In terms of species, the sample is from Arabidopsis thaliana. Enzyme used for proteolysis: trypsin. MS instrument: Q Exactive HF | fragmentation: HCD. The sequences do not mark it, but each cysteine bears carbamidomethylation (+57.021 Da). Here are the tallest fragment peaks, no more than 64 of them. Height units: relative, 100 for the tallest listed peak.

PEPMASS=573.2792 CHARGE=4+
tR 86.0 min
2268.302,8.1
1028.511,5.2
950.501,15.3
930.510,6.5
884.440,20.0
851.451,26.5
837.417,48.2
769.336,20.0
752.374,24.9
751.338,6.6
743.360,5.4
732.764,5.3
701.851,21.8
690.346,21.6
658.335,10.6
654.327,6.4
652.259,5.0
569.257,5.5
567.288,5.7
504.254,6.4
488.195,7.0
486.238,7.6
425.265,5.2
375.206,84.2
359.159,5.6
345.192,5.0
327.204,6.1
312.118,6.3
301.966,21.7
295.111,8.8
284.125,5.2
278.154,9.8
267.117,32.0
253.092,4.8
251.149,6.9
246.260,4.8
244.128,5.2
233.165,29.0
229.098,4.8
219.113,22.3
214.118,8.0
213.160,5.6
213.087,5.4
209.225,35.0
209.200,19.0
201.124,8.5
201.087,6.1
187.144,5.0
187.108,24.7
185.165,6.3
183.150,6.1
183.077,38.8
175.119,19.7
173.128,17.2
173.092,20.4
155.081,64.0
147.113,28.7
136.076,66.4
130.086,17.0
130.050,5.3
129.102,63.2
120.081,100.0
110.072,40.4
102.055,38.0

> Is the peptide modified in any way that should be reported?
The answer is no.

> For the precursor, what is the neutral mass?
The expression (m/z − 1.00728) × 4 evaluates to 2289.088 Da.

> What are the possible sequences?
EAEDDKVTSLDHIFSVEPMK
Confidence: almost certain

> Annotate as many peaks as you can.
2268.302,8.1 ?
1028.511,5.2 ?
950.501,15.3 y8
930.510,6.5 ?
884.440,20.0 ?
851.451,26.5 ?
837.417,48.2 y7
769.336,20.0 b7-H2O
752.374,24.9 y13++
751.338,6.6 ?
743.360,5.4 ?
732.764,5.3 ?
701.851,21.8 y12++
690.346,21.6 y6
658.335,10.6 y11++
654.327,6.4 y17+++
652.259,5.0 ?
569.257,5.5 ?
567.288,5.7 ?
504.254,6.4 y4
488.195,7.0 int EDDK
486.238,7.6 y4-H2O
425.265,5.2 ?
375.206,84.2 y3
359.159,5.6 int DDK
345.192,5.0 ?
327.204,6.1 ?
312.118,6.3 b3-H2O
301.966,21.7 ?
295.111,8.8 ?
284.125,5.2 ?
278.154,9.8 y2
267.117,32.0 ?
253.092,4.8 int DH
251.149,6.9 int HI
246.260,4.8 ?
244.128,5.2 int DK
233.165,29.0 ?
229.098,4.8 ?
219.113,22.3 ?
214.118,8.0 ?
213.160,5.6 ?
213.087,5.4 ?
209.225,35.0 ?
209.200,19.0 ?
201.124,8.5 int VT
201.087,6.1 b2
187.144,5.0 ?
187.108,24.7 int SV
185.165,6.3 ?
183.150,6.1 ?
183.077,38.8 b2-H2O
175.119,19.7 ?
173.128,17.2 int VT-CO
173.092,20.4 a2
155.081,64.0 ?
147.113,28.7 y1
136.076,66.4 ?
130.086,17.0 y1-NH3
130.050,5.3 ?
129.102,63.2 y1-H2O
120.081,100.0 imm. F
110.072,40.4 imm. H
102.055,38.0 a1